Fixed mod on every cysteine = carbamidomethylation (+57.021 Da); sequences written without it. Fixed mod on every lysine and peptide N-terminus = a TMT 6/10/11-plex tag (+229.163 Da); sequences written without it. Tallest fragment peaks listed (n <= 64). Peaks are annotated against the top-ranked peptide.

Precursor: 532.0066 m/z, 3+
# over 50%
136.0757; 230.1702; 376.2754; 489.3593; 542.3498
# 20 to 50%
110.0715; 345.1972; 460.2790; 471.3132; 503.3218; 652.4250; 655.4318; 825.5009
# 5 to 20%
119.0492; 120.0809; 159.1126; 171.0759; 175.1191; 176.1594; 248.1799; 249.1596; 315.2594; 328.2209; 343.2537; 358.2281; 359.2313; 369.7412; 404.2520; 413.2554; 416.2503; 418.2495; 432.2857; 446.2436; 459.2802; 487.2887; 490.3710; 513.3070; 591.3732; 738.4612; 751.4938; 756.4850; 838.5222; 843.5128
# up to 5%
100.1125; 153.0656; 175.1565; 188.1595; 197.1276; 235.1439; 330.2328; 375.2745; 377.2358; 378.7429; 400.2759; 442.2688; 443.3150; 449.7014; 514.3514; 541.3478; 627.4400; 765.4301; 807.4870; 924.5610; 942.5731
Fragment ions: 376.2754 (y1 +K), 489.3593 (y2 +L), 652.4250 (y3 +Y), 751.4938 (y4 +V), 838.5222 (y5 +S), 343.2537 (b1 +I), 400.2759 (b2 +G), 471.3132 (b3 +A), 542.3498 (b4 +A), 655.4318 (b5 +I), 756.4850 (b6 +T), 843.5128 (b7 +S), 942.5731 (b8 +V), 825.5009 (b7-H2O), 315.2594 (a1), 443.3150 (a3), 514.3514 (a4), 627.4400 (a5), 136.0757 (immonium Y), 230.1702 (tag ion)
Call: IGAAITSVYLK
ID confidence: confident
Modified residues: only the fixed ones
Calculated monoisotopic mass: 1592.9907 Da
Mass error: +4.5 ppm
Matched intensity: 58%
Cleavages seen: 10 of 10
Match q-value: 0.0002
Source protein: Complement component C8 beta chain (C8B, F1N102)
Position in protein: 385-395
Organism: Bos taurus

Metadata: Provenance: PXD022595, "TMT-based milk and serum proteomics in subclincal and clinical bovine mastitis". The sample was sourced from Bos taurus. The sample: material: serum. Digestion protease: trypsin. Instrument of acquisition: Q Exactive.